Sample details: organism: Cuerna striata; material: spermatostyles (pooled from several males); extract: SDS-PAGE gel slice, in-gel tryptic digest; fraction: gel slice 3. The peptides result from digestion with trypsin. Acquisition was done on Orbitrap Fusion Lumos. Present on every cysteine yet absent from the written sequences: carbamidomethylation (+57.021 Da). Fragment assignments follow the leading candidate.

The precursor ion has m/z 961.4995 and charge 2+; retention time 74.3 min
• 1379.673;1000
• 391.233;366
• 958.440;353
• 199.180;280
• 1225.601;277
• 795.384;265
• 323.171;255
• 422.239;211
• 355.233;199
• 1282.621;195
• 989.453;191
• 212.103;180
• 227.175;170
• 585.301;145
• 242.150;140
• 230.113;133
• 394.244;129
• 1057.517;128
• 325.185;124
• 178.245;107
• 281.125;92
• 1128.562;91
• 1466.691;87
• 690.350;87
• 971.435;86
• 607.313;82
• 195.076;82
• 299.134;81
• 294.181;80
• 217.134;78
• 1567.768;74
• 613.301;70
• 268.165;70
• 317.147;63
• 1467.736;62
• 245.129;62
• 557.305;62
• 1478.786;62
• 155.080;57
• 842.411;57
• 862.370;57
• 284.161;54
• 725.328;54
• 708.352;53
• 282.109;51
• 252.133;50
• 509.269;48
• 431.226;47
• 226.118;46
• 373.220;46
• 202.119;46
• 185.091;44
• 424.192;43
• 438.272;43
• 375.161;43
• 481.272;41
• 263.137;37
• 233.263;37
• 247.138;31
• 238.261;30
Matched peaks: 294.181 -> y2, 391.233 -> y3, 607.313 -> y5, 708.352 -> y6, 795.384 -> y7, 958.440 -> y8, 1057.517 -> y9, 1128.562 -> y10, 1225.601 -> y11, 613.301 -> y11 2+, 1282.621 -> y12, 1379.673 -> y13, 690.350 -> y13 2+, 1466.691 -> y14, 1567.768 -> y15, 227.175 -> b2, 355.233 -> b3, 373.220 -> y3-H2O, 438.272 -> b4-H2O, 199.180 -> a2, 155.080 -> int PG, 185.091 -> int SP, 202.119 -> int QT-CO, 212.103 -> int QT-H2O, 217.134 -> int PF-CO, 226.118 -> int GPA, 230.113 -> int QT, 242.150 -> int IQ, 245.129 -> int PF, 252.133 -> int PGP, 263.137 -> int VY, 268.165 -> int PAV, 299.134 -> int QTS-H2O, 317.147 -> int QTS, 323.171 -> int PGPA, 325.185 -> int GPAV, 422.239 -> int PGPAV, 431.226 -> int PAVY, 585.301 -> int PGPAVY
Plausible peptides:
  IIQTSPGPAVYSTSEPFK, 0.99
Modified residues: none | Formula: C88H136N20O28 | Calculated mass: 1920.9833 Da | Cleavages seen: 14 of 17 | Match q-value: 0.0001 | Precursor neutral mass: 1920.984 Da | Order not fixed by the main ion series: S14-E15, F17-K18